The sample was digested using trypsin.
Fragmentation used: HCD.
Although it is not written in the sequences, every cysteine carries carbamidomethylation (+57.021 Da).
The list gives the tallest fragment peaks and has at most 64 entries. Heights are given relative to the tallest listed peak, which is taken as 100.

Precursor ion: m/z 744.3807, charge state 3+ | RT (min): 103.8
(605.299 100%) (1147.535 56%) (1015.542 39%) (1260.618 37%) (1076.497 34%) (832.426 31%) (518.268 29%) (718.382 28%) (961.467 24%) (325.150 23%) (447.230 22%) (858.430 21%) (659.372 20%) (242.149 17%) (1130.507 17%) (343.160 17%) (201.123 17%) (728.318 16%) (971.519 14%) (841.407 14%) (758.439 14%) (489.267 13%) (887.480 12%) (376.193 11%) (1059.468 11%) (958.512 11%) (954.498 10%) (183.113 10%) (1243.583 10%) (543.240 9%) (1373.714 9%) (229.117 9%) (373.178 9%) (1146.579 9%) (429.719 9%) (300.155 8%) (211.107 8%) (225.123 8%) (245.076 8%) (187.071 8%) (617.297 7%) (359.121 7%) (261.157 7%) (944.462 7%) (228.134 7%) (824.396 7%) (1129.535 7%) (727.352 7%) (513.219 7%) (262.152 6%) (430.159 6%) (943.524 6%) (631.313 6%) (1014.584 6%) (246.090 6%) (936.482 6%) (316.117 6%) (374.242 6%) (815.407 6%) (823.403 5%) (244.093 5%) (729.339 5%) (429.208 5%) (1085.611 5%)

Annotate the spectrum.
y(2) +SR: 262.152
y(3) +N: 376.193
y(4) +A: 447.230
y(5) +A: 518.268
y(6) +S: 605.299
y(7) +L: 718.382
y(8) +N: 832.426
y(9) +E: 961.467
y(10) +D: 1076.497
y(11) +A: 1147.535
y(12) +I: 1260.618
y(13) +L: 1373.714
b(2) +LQ: 242.149
b(8): 858.430
b(9) +L: 971.519
y(8)-NH3: 815.407
y(10)-NH3: 1059.468
y(11)-NH3: 1130.507
y(12)-NH3: 1243.583
b(2)-NH3: 225.123
b(7)-NH3: 728.318
b(8)-NH3: 841.407
b(9)-NH3: 954.498
a(9): 943.524
LS-H2O internal: 183.113
AD internal: 187.071
LS internal: 201.123
NL internal: 228.134
EN internal: 244.093
DE internal: 245.076
IAD internal: 300.155
DEN internal: 359.121
SNNL internal: 429.208
ADEN internal: 430.159

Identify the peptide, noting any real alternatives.
LQSTSNNLLIADENLSAANSR
ID confidence: 0.99
Another precursor seems to contribute: EVNMGAEVGIDLNK/2 at m/z 744.87, with b(2) 229.117, y(2) 261.157, b(3) 343.160, y(3) 374.242, y(4) 489.267, y(6) 659.372, y(7) 758.439, y(8) 887.480, y(10) 1015.542, y(11) 1146.579